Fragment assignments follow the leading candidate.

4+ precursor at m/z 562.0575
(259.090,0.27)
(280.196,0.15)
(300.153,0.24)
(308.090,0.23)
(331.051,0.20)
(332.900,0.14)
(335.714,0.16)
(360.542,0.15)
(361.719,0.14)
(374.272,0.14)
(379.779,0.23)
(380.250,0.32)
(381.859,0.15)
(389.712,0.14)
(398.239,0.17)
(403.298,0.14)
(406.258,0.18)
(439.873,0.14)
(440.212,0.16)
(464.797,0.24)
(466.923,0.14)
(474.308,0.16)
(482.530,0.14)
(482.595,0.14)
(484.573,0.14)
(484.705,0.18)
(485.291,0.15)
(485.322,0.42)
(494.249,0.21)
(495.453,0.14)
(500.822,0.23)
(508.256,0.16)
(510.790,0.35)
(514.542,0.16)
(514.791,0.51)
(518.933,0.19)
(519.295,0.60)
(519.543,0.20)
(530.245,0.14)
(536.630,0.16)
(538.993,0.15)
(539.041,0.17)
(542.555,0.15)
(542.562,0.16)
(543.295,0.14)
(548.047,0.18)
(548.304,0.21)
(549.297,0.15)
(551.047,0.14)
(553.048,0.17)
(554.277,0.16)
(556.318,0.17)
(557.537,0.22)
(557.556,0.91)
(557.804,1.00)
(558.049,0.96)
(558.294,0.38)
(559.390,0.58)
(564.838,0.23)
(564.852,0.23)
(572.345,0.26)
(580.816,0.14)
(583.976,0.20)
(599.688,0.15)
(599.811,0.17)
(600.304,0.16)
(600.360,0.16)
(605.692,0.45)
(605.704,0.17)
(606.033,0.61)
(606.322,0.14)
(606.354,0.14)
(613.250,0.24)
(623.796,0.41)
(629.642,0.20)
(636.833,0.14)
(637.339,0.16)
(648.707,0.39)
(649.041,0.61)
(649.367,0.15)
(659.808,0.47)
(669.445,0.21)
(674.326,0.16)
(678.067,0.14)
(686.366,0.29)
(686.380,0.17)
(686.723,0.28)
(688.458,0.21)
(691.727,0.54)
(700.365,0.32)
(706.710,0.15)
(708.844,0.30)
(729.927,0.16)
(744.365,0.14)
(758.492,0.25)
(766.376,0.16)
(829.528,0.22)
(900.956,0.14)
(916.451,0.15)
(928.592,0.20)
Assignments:
mz,ion
374.272,y3+
559.390,y5+
280.196,y5++
758.492,y7+
829.528,y8+
928.592,y9+
464.797,y9++
564.838,y11++
729.927,y14++
538.993,y15+++
605.692,y17+++
648.707,y18+++
691.727,y19+++
623.796,b11++
439.873,b12+++
708.844,b13++
744.365,b14++
700.365,b20+++
335.714,y6-NH3++
556.318,y11-NH3++
613.250,b6-H2O+
557.556,parent-H2O++++
557.804,parent-NH3++++
300.153,int EAV
485.322,int TVRK
649.041,y18+++ M+1
Peptide: GDEETVRKAMEAVAAQGKVKK, 99%
Molecular formula: C94H165N29O32S
Theoretical neutral mass: 2244.1896 Da
Share of listed intensity explained: 36%
Protein: Phosphoglycerate mutase 1 (Pgam1, Q9DBJ1)
Residues: 234-254
Organism: Mus musculus
Neutral mass: 2244.201 Da
Residues whose order the peaks leave open: G1-D2, T5-V6, K8-M10, A15-Q16, G17-K18, V19-K20

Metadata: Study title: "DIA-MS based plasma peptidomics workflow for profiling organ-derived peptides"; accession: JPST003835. The sample was obtained from Mus musculus. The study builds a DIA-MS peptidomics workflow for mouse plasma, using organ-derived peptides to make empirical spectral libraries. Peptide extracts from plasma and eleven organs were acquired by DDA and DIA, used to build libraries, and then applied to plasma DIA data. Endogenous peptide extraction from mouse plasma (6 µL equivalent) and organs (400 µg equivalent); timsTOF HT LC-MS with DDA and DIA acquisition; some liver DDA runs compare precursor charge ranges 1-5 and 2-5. Sample details: material: cerebellum; extract: endogenous peptide extract. The peptides were not produced by a protease digestion step. Run on timsTOF HT.